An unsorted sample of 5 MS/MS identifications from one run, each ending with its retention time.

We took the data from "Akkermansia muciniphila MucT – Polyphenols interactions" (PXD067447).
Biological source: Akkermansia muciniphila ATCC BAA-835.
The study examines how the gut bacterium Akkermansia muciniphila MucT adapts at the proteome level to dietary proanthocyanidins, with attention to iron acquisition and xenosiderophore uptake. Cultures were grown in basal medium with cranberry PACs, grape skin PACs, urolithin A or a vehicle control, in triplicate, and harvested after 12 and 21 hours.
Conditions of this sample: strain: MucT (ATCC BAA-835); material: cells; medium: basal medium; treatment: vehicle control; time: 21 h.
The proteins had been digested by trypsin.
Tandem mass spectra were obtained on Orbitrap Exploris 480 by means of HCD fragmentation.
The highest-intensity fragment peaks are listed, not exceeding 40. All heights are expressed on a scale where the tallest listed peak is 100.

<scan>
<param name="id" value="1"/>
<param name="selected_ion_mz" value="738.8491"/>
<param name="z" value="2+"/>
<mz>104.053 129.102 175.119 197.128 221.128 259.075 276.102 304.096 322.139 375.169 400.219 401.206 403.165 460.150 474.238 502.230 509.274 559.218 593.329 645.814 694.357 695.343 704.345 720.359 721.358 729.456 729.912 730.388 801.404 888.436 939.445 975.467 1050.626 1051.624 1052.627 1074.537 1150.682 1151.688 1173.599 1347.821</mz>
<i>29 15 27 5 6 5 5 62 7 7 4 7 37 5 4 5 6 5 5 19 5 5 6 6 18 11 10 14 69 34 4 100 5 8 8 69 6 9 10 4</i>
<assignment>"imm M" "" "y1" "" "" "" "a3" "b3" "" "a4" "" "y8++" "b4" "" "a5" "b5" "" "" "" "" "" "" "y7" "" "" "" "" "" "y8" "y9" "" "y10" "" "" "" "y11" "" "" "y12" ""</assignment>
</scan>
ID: DGMVVSSPAAMNAAR
Confidence: 0.99
Eluted at 23.2 min

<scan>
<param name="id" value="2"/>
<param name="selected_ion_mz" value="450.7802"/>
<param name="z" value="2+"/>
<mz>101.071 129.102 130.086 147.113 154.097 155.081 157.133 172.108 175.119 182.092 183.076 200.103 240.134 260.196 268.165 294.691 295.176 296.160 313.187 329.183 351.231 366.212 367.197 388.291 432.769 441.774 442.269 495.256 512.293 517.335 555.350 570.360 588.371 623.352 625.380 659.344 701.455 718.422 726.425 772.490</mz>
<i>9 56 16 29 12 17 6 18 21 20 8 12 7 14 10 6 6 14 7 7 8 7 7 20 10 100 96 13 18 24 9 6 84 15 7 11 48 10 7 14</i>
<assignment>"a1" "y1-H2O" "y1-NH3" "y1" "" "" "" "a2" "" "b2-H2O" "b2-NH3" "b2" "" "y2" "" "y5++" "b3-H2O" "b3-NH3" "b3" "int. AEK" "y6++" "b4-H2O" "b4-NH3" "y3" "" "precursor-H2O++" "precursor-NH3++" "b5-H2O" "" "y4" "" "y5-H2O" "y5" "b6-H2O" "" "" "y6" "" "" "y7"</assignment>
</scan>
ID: QAIAEKLK
Confidence: 0.99
Eluted at 9.8 min

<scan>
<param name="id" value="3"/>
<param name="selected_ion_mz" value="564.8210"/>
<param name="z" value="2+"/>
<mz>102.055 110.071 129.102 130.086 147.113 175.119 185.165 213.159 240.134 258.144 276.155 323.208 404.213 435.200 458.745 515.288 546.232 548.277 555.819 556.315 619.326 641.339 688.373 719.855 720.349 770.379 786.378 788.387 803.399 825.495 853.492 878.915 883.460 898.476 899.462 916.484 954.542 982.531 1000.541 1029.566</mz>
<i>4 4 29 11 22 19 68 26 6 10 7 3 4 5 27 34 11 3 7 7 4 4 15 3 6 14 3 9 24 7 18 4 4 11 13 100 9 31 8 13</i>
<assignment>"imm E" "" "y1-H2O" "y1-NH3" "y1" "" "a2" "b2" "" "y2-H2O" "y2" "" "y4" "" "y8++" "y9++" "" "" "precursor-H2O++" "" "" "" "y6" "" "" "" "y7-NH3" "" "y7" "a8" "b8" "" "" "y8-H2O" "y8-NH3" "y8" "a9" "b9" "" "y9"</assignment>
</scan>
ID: VILDRQGAEK
Confidence: 0.99
Eluted at 9.8 min

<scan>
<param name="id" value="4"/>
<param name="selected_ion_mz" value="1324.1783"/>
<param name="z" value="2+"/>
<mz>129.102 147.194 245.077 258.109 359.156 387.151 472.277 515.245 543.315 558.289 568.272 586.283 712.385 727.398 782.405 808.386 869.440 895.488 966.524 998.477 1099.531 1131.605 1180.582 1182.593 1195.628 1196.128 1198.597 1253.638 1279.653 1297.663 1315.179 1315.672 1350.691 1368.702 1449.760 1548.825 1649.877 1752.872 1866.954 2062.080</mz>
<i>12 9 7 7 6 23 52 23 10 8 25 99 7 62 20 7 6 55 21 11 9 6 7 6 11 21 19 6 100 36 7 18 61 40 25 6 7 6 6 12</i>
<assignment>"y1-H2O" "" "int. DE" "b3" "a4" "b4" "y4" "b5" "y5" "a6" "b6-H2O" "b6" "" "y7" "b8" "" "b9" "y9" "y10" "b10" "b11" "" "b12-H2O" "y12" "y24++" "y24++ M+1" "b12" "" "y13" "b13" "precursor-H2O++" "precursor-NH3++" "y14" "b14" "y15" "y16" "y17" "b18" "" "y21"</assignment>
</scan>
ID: AADEKAPVSETVVAPSEAPAPSAPVEK
Confidence: 0.99
Eluted at 21.0 min

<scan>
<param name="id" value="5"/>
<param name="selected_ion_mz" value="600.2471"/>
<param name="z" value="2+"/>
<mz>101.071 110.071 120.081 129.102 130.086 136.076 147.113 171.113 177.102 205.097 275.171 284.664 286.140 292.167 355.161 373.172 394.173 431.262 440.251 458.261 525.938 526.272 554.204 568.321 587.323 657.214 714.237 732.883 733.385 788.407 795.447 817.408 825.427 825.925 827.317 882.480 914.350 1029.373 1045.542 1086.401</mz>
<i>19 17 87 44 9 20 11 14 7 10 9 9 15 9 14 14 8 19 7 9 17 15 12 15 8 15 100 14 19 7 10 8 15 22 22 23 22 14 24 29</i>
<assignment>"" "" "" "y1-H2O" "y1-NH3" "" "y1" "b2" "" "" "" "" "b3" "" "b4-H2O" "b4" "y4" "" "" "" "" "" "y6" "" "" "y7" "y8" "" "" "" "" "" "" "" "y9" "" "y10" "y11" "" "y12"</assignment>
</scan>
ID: LGDSLGCGCSCGK
Confidence: 0.99
Likely interfering peptide: FGQGAYKYSGGLHGVGAK [z=3] - b2 205.097, y3 275.171, y5 431.262, y6 568.321, y9 795.447, y10 882.480, y11 1045.542
Eluted at 18.4 min